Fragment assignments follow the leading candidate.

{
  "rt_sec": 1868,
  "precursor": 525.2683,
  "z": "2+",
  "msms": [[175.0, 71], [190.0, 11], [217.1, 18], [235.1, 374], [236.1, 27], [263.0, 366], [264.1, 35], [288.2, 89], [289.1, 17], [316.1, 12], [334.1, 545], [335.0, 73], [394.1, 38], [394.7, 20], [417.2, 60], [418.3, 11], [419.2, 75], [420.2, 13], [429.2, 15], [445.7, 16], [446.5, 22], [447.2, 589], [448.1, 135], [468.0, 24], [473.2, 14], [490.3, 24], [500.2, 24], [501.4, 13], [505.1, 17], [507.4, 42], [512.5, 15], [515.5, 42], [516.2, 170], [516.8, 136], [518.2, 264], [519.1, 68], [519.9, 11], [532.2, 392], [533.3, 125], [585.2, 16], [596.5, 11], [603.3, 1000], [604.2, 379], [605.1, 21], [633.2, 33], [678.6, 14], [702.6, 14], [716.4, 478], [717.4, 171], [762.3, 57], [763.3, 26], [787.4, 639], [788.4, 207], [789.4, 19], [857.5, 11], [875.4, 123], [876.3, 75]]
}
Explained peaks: {"175.0": "y1 +R", "288.2": "y2 +I", "417.2": "y3 +E", "532.2": "y4 +D", "603.3": "y5 +A", "716.4": "y6 +L", "787.4": "y7 +A", "394.1": "y7^2", "263.0": "b2 +DF", "334.1": "b3 +A", "447.2": "b4 +L", "518.2": "b5 +A", "633.2": "b6 +D", "762.3": "b7 +E", "875.4": "b8 +I", "500.2": "b5-H2O", "235.1": "a2", "419.2": "a4", "490.3": "a5", "516.2": "precursor-H2O^2", "418.3": "y3 iso1", "448.1": "b4 iso1", "519.1": "b5 iso1", "533.3": "y4 iso1", "604.2": "y5 iso1", "717.4": "y6 iso1", "763.3": "b7 iso1", "788.4": "y7 iso1", "876.3": "b8 iso1"}
Sequence: DFALADEIR
Probability: 99%
Not ruled out: none close
Chemical formula: C46H72N12O16
Calculated mass: 1048.5189 Da
Bond coverage: 7 of 8
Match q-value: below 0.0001
Protein match: Cysteine--tRNA ligase (cysS, A0AAC9QVI0)
Stretches of unproven order: D1-F2

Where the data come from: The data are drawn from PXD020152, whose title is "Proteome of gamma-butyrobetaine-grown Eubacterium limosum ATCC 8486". Organism(s): Eubacterium limosum. The sample: strain: ATCC 8486; genome: CP019962.1; material: cells; treatment: gamma-butyrobetaine as growth substrate; dose: 50 mM; medium: defined anaerobic low salt medium. The sample was digested using trypsin. The instrument used was Orbitrap Fusion. MS2 resolution: low (0.5 m/z tolerance).